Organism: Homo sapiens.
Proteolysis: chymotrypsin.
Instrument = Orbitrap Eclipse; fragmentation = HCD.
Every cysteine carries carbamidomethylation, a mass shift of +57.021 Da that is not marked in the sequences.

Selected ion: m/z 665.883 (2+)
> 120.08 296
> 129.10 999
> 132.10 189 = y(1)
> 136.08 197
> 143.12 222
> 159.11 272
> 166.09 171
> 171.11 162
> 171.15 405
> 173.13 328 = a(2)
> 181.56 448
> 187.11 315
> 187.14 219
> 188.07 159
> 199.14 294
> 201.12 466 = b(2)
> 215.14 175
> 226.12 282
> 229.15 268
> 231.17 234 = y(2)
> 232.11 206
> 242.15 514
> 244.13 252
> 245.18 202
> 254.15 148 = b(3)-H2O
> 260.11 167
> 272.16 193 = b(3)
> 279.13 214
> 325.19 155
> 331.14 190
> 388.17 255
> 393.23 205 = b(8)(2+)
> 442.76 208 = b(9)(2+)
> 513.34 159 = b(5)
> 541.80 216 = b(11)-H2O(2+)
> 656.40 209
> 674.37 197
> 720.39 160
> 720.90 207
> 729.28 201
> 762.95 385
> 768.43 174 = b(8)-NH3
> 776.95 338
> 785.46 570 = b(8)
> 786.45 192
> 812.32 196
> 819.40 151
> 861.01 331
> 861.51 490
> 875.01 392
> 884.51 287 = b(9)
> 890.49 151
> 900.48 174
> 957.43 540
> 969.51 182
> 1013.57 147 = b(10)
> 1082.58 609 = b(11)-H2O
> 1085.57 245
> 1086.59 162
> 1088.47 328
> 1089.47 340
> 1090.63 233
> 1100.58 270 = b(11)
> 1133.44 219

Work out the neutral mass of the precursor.
Subtract 1.00728 from the m/z and multiply the result by 2: 1329.751 Da.

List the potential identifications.
ISAKLGTNVESVL (99%)

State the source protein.
Translation factor GUF1, mitochondrial (GUF1, Q8N442), residues 224 to 236.

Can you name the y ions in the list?
y1 and y2.